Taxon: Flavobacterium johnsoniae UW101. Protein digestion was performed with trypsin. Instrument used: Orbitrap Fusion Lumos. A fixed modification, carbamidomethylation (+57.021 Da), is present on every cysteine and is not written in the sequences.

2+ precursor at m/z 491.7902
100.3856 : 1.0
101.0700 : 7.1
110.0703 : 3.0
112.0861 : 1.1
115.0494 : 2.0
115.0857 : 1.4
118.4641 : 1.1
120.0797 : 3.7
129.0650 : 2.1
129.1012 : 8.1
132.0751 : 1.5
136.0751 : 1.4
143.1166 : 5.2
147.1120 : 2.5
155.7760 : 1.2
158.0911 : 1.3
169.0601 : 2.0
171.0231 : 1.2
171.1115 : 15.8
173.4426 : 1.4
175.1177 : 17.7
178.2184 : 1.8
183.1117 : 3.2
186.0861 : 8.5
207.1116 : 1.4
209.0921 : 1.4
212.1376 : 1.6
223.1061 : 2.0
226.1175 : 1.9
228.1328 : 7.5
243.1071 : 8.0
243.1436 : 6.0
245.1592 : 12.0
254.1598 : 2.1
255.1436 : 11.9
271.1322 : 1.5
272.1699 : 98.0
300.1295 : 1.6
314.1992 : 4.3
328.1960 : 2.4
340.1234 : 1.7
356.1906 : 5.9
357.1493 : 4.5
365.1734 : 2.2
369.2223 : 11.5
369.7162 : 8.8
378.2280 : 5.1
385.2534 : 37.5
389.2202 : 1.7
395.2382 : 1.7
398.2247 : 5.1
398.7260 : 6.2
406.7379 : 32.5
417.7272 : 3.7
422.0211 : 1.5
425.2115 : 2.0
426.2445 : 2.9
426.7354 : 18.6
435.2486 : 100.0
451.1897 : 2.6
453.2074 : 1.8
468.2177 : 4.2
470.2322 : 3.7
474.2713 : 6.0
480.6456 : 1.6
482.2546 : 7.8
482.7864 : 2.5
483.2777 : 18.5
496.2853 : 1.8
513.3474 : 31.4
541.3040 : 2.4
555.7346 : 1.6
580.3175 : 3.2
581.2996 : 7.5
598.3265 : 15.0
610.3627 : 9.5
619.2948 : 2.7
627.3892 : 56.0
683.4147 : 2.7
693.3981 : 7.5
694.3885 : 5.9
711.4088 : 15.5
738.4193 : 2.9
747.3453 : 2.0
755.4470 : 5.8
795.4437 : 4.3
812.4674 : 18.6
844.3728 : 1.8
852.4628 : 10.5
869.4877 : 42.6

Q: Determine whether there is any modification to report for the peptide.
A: No modifications to list.

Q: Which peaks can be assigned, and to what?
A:
  435.2486 y8++
  272.1699 y2
  627.3892 y5
  869.4877 y8
  385.2534 y3
  406.7379 y7++
  513.3474 y4
  812.4674 y7
  426.7354 y8-NH3++
  483.2777 prec-NH3++
  175.1177 y1
  171.1115 b2
  711.4088 b7
  598.3265 b6
  255.1436 y2-NH3
  852.4628 y8-NH3
  610.3627 y5-NH3
  369.7162 y6-NH3++
  186.0861 int(GQ)
  243.1071 int(QN)
  693.3981 b7-H2O
  228.1328 b3
  581.2996 b6-NH3
  101.0700 imm. Q
  243.1436 int(NK)
  356.1906 b4
  694.3885 b7-NH3
  755.4470 y6
  143.1166 a2
  398.2247 y7-NH3++
  378.2280 y6++
  357.1493 int(GGQN)
  795.4437 y7-NH3
  314.1992 y5++
  470.2322 b5
  580.3175 b6-H2O
  738.4193 y6-NH3
  683.4147 a7
  482.7864 prec-H2O++
  328.1960 a4
  254.1598 y2-H2O
  115.0494 int(GG)
  453.2074 b5-NH3
  300.1295 int(GQN)
  158.0911 y1-NH3
  112.0861 imm. R-NH3

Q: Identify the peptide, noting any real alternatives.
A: LGGQNKIPR
Assignment confidence: 99%
Could also be: nothing close

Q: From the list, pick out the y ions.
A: y1, y2, y3, y4, y5, y6, y7 and y8.

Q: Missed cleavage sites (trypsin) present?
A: 1 missed: after K6.